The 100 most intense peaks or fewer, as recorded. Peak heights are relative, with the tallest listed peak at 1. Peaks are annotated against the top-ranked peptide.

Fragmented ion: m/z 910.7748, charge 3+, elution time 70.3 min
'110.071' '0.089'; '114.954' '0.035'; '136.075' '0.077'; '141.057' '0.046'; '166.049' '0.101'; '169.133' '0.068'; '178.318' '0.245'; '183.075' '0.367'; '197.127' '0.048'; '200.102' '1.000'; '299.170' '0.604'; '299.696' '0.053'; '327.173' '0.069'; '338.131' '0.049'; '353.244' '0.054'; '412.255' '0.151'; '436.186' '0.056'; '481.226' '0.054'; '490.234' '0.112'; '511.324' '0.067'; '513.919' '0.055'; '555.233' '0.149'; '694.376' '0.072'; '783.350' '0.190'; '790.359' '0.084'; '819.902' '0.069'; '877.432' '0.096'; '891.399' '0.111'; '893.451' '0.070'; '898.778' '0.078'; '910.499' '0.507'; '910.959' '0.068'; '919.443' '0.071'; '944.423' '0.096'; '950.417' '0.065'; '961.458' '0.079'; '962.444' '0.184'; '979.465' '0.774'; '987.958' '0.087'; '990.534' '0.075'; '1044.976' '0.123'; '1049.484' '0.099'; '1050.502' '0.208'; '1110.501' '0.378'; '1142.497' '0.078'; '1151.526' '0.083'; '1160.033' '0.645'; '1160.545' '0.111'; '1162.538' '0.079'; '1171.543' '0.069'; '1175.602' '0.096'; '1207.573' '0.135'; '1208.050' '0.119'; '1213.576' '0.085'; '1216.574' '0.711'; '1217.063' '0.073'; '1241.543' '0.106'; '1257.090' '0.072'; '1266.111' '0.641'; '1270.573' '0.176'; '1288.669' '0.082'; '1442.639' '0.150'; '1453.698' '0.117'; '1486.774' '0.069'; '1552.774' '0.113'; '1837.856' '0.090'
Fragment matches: 1442.639 = y13+ | 1837.856 = y17+ | 919.443 = y17++ | 987.958 = y18++ +H | 1044.976 = y19++ +N | 1110.501 = y20++ +M | 1160.033 = y21++ +V | 1216.574 = y22++ +I | 1266.111 = y23++ +V | 200.102 = b2+ +AQ | 299.170 = b3+ +V | 412.255 = b4+ +I | 511.324 = b5+ +V | 893.451 = b8+ +MNH | 990.534 = b9+ +P | 1175.602 = b11+ +GQ | 1288.669 = b12+ +I | 962.444 = y8-H2O+ | 1151.526 = y21-NH3++ | 1207.573 = y22-H2O++ | 1208.050 = y22-NH3++ | 1257.090 = y23-H2O++ | 183.075 = b2-NH3+ | 169.133 = int. PV-CO | 197.127 = int. PV | 790.359 = int. PVLDC[+125.0477]H | 110.071 = imm H | 136.075 = imm Y | 1160.545 = y21++ isotope
ID: AQVIVMNHPGQIGNGYAPVLDC[+125.0477]HTA, 0.90
Mods: N-ethylmaleimide on C22
Elemental formula: C119H184N34O36S2
Theoretical neutral mass: 2729.3054 Da
Error: -1.0 ppm
Intensity explained: 59%
Bond coverage: 10 of 24
Observed mass: 2729.303 Da

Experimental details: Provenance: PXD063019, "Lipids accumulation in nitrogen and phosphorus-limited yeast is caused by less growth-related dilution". Species listed for the study: Yarrowia lipolytica and Rhodotorula toruloides. Peptides were generated by digestion with trypsin. Method used for fragmentation: HCD.